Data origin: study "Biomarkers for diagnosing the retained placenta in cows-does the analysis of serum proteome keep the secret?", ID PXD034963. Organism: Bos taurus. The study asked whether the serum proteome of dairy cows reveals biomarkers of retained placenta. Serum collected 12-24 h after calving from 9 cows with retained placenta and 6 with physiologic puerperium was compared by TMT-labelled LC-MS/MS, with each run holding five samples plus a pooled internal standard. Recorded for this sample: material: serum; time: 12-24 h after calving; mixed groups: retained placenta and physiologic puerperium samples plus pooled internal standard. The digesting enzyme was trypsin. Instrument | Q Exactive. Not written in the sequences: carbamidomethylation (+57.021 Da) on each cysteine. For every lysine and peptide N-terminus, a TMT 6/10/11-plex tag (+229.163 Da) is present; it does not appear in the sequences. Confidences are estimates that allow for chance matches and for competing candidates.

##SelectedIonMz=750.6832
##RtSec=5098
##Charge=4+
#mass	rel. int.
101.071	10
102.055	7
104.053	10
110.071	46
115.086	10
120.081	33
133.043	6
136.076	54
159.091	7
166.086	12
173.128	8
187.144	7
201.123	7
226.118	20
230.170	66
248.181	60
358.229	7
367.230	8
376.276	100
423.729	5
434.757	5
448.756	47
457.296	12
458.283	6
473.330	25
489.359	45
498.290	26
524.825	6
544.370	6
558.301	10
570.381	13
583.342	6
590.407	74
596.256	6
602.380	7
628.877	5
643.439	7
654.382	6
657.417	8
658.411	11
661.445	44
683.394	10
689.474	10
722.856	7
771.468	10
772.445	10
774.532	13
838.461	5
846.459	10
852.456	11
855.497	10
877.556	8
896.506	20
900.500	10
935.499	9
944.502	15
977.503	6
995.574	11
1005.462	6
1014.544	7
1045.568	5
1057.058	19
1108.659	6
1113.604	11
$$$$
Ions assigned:
y1 +K: 376.276
y2 +L: 489.359
y3 +T: 590.407
y4 +A: 661.445
y5 +I: 774.532
b1 +H: 367.230
b4 +ISS: 654.382
b6 +LE: 896.506
b6(2+): 448.756
b7 +V: 995.574
b7(2+): 498.290
b8 +I: 1108.659
b9(2+) +G: 583.342
b13(2+): 772.445
b14(2+) +C: 852.456
b16(2+) +PS: 944.502
b18(2+) +PQ: 1057.058
b19(2+) +L: 1113.604
y4-18: 643.439
b16-18(2+): 935.499
int IS-28: 173.128
int IS: 201.123
int PQ: 226.118
Q immonium: 101.071
E immonium: 102.055
H immonium: 110.071
C(cam) immonium: 133.043
intact tag: 230.170
Top hit: HISSLEVIGAGLHCPSPQLIATLK [secure, 99%]
Modifications: only the fixed ones | Precursor mass error: -0.2 ppm | Share of listed intensity explained: 60% | Observed mass: 2998.704 Da | Residues whose order the peaks leave open: I2-S4, L5-E6, A10-H13, P15-S16, P17-Q18